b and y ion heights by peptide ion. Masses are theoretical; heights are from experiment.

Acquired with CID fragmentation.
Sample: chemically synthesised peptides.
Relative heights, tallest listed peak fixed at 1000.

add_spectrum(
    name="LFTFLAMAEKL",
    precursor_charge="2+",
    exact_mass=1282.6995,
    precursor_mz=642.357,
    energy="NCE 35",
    msms=[(260.197,354,"y2"),(261.160,271,"b2"),(362.207,172,"b3"),(388.223,1,"y7++"),(389.239,112,"y3"),(460.277,935,"y4"),(509.276,91,"b4"),(512.281,84,"y9++"),(576.810,363,"b10++"),(585.815,178,"y10++"),(591.317,401,"y5"),(622.360,358,"b5"),(662.354,458,"y6"),(693.397,730,"b6"),(775.438,229,"y7"),(824.438,660,"b7"),(895.475,195,"b8"),(922.507,256,"y8"),(1023.554,711,"y9"),(1024.517,1000,"b9"),(1152.612,291,"b10"),(1170.623,41,"y10")]
)

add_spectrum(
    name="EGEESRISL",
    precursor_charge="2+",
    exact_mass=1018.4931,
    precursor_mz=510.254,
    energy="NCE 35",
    msms=[(187.071,29,"b2"),(219.134,1000,"y2"),(288.179,16,"y5++"),(316.114,226,"b3"),(332.218,133,"y3"),(344.648,15,"b6++"),(352.701,32,"y6++"),(401.190,78,"b7++"),(417.222,26,"y7++"),(444.707,792,"b8++"),(445.157,500,"b4"),(488.319,414,"y4"),(532.189,15,"b5"),(575.351,551,"y5"),(688.290,83,"b6"),(704.394,256,"y6"),(801.374,296,"b7"),(833.436,39,"y7"),(888.406,95,"b8"),(890.458,31,"y8")]
)

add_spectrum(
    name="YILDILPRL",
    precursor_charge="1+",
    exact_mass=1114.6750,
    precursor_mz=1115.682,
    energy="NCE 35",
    msms=[(385.256,65,"y3"),(390.239,14,"b3"),(498.340,257,"y4"),(505.266,75,"b4"),(611.424,1000,"y5"),(618.350,78,"b5"),(726.451,47,"y6"),(731.434,32,"b6"),(828.487,2,"b7"),(839.535,10,"y7"),(952.619,11,"y8"),(984.588,116,"b8")]
)

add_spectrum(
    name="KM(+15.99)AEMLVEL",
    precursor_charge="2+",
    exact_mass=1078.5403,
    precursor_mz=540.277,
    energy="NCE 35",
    msms=[(261.145,194,"y2"),(276.138,4,"b2"),(347.175,12,"b3"),(360.213,82,"y3"),(410.209,164,"b7++"),(473.297,46,"y4"),(474.730,1000,"b8++"),(476.217,42,"b4"),(604.337,20,"y5"),(607.258,51,"b5"),(720.342,208,"b6"),(733.380,6,"y6"),(804.417,3,"y7"),(819.410,770,"b7"),(948.453,212,"b8"),(951.453,2,"y8")]
)

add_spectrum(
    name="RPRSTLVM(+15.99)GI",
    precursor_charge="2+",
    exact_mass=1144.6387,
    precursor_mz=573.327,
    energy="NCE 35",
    msms=[(189.123,78,"y2"),(254.161,1000,"b2"),(299.675,68,"b5++"),(336.159,313,"y3"),(356.217,120,"b6++"),(405.751,430,"b7++"),(410.262,208,"b3"),(435.227,94,"y4"),(446.750,35,"y8++"),(479.269,571,"b8++"),(495.276,90,"y9++"),(497.294,62,"b4"),(507.779,780,"b9++"),(548.311,90,"y5"),(598.342,30,"b5"),(649.359,15,"y6"),(711.426,44,"b6"),(736.391,50,"y7"),(810.494,128,"b7"),(892.492,709,"y8"),(957.530,3,"b8"),(989.545,325,"y9"),(1014.551,2,"b9")]
)

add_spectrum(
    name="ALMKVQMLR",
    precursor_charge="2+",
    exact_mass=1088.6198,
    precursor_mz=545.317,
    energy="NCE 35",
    msms=[(175.119,55,"y1"),(185.128,61,"b2"),(222.636,1,"b4++"),(272.170,14,"b5++"),(274.155,1,"y4++"),(288.203,48,"y2"),(316.169,43,"b3"),(323.689,2,"y5++"),(336.199,1,"b6++"),(387.736,264,"y6++"),(419.243,125,"y3"),(444.264,81,"b4"),(453.257,816,"y7++"),(458.261,9,"b8++"),(509.799,159,"y8++"),(547.302,10,"y4"),(646.370,1000,"y5"),(671.391,39,"b6"),(774.465,418,"y6"),(802.431,33,"b7"),(905.506,281,"y7"),(915.515,65,"b8"),(1018.590,2,"y8")]
)

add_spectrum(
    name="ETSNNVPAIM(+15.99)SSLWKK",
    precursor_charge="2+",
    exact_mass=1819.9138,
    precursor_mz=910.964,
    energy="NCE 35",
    msms=[(275.208,7,"y2"),(318.130,3,"b3"),(432.173,9,"b4"),(461.287,18,"y3"),(540.299,5,"y9++"),(546.215,28,"b5"),(574.371,21,"y4"),(638.360,11,"y11++"),(645.284,79,"b6"),(661.403,27,"y5"),(695.382,52,"y12++"),(742.337,22,"b7"),(748.435,134,"y6"),(752.403,30,"y13++"),(795.919,62,"y14++"),(813.374,26,"b8"),(846.443,103,"y15++"),(895.471,97,"y7"),(926.458,20,"b9"),(1008.555,43,"y8"),(1073.493,169,"b10"),(1079.592,24,"y9"),(1160.525,18,"b11"),(1176.645,1000,"y10"),(1247.557,7,"b12"),(1275.713,67,"y11"),(1360.641,9,"b13"),(1389.756,15,"y12"),(1503.799,3,"y13"),(1546.721,34,"b14"),(1590.831,2,"y14"),(1674.816,19,"b15"),(1691.879,4,"y15")]
)

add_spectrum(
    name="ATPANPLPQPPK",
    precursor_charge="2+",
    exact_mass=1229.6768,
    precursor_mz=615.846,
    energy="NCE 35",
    msms=[(244.166,5,"y2"),(270.145,3,"b3"),(340.211,1,"y6++"),(341.182,105,"b4"),(341.218,105,"y3"),(388.737,1,"y7++"),(445.758,9,"y8++"),(455.225,62,"b5"),(469.277,4,"y4"),(481.277,2,"y9++"),(529.803,1000,"y10++"),(552.278,3,"b6"),(566.330,55,"y5"),(580.327,9,"y11++"),(665.362,25,"b7"),(679.414,4,"y6"),(762.414,2,"b8"),(776.466,196,"y7"),(890.473,139,"b9"),(890.509,139,"y8"),(961.547,6,"y9"),(987.526,2,"b10"),(1058.599,43,"y10"),(1084.579,3,"b11")]
)

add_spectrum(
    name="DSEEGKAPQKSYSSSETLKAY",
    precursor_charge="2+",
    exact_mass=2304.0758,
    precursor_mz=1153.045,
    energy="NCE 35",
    msms=[(332.109,8,"b3"),(381.213,153,"y3"),(461.151,107,"b4"),(494.297,70,"y4"),(518.173,132,"b5"),(579.275,6,"b11++"),(595.345,130,"y5"),(618.293,6,"y11++"),(646.268,212,"b6"),(660.807,17,"b12++"),(682.341,65,"y12++"),(704.323,25,"b13++"),(717.305,1000,"b7"),(724.388,94,"y6"),(746.370,3,"y13++"),(791.355,18,"b15++"),(794.896,34,"y14++"),(811.420,66,"y7"),(814.358,35,"b8"),(830.415,47,"y15++"),(894.462,20,"y16++"),(898.452,191,"y8"),(906.400,168,"b17++"),(942.416,168,"b9"),(962.942,117,"b18++"),(985.484,161,"y9"),(987.494,422,"y18++"),(1070.511,232,"b10"),(1157.543,18,"b11")]
)

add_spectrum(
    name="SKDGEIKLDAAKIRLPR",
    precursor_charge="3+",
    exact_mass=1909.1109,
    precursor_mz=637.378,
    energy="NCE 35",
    msms=[(194.595,1,"b4++"),(216.134,49,"b2"),(259.116,1,"b5++"),(271.182,3,"y4++"),(272.172,35,"y2"),(327.724,13,"y5++"),(331.161,77,"b3"),(385.256,36,"y3"),(388.183,8,"b4"),(391.772,12,"y6++"),(427.290,18,"y7++"),(436.248,3,"b8++"),(462.809,550,"y8++"),(493.761,2,"b9++"),(517.225,51,"b5"),(520.322,63,"y9++"),(529.280,12,"b10++"),(541.357,22,"y4"),(576.864,160,"y10++"),(628.846,38,"b12++"),(630.309,11,"b6"),(640.912,100,"y11++"),(654.441,20,"y5"),(685.388,6,"b13++"),(697.454,303,"y12++"),(758.404,42,"b7"),(761.975,130,"y13++"),(763.438,40,"b14++"),(782.536,48,"y6"),(790.486,1000,"y14++"),(847.999,812,"y15++"),(853.573,25,"y7"),(868.507,35,"b16++"),(871.488,16,"b8"),(924.610,82,"y8"),(986.515,142,"b9"),(1039.637,7,"y9"),(1057.552,3,"b10"),(1128.589,6,"b11"),(1152.721,3,"y10"),(1256.684,1,"b12"),(1280.816,1,"y11")]
)

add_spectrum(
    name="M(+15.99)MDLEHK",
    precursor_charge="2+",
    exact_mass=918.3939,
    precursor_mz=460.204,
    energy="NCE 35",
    msms=[(147.113,134,"y1"),(263.653,26,"y4++"),(279.083,304,"b2"),(284.172,338,"y2"),(321.166,17,"y5++"),(386.687,151,"y6++"),(387.151,151,"b6++"),(394.110,360,"b3"),(413.214,202,"y3"),(507.194,132,"b4"),(526.298,424,"y4"),(636.237,227,"b5"),(641.325,1000,"y5"),(772.366,306,"y6"),(773.296,385,"b6")]
)